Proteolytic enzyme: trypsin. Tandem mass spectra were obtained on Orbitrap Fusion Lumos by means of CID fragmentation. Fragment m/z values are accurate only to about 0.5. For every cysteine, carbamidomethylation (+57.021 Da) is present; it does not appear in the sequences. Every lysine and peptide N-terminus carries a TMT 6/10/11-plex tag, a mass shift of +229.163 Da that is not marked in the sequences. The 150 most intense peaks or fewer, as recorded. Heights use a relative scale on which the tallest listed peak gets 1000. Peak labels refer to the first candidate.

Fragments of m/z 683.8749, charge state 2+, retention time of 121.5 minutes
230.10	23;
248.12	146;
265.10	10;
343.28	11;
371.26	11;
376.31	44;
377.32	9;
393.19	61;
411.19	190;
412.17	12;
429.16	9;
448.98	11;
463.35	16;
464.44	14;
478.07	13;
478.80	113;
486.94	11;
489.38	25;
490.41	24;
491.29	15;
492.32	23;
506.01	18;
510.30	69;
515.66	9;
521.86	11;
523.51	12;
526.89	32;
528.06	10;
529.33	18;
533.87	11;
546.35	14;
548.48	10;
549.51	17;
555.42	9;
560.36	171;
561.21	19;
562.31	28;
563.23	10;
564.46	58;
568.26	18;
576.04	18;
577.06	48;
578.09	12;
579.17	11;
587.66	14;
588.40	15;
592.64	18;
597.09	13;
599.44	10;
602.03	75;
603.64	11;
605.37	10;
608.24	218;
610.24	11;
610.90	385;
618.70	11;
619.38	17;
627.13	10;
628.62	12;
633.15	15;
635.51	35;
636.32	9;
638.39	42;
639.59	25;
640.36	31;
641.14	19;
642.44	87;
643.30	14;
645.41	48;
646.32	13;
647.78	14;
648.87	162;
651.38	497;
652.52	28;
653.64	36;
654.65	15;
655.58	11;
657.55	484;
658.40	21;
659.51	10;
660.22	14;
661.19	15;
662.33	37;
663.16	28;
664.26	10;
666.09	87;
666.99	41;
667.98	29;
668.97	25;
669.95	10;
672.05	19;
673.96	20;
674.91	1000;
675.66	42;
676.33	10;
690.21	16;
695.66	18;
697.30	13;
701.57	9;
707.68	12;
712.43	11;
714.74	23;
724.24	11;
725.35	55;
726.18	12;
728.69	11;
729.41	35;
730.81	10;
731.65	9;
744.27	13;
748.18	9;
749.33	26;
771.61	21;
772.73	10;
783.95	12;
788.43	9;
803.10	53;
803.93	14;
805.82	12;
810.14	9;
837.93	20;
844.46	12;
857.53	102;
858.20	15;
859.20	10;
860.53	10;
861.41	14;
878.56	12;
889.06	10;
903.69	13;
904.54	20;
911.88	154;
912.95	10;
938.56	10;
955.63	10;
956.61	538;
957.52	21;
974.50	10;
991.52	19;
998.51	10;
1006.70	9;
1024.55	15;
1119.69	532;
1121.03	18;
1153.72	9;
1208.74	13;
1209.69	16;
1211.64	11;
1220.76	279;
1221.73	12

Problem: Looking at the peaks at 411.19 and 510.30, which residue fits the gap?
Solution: Taking the difference yields 99.11, in agreement with valine (V), residue mass 99.07.

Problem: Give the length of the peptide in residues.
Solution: Length: 10 residues.

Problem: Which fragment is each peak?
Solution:
y2 +TQ: 248.12
y3 +Y: 411.19
y4 +V: 510.30
y5 +Q: 638.39
y6 +S: 725.35
b4: 642.44
b5 +S: 729.41
b6 +Q: 857.53
b7 +V: 956.61
b8 +Y: 1119.69
b9 +T: 1220.76
y2-H2O: 230.10
y3-H2O: 393.19
y4-H2O: 492.32
precursor-H2O^2: 674.91
y3 13C: 412.17
b4 13C: 643.30
y6 13C: 726.18
b7 13C: 957.52
b9 13C: 1221.73

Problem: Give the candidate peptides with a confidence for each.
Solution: IADISQVYTQ, 0.99

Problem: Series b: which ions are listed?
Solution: b4, b5, b6, b7, b8 and b9.

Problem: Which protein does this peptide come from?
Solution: Proteasome subunit alpha type-6 (PSMA6, P60900), residues 118 to 127.

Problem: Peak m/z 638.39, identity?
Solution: m/z 638.39 = y5; the last 5 residues (QVYTQ), charge 1+.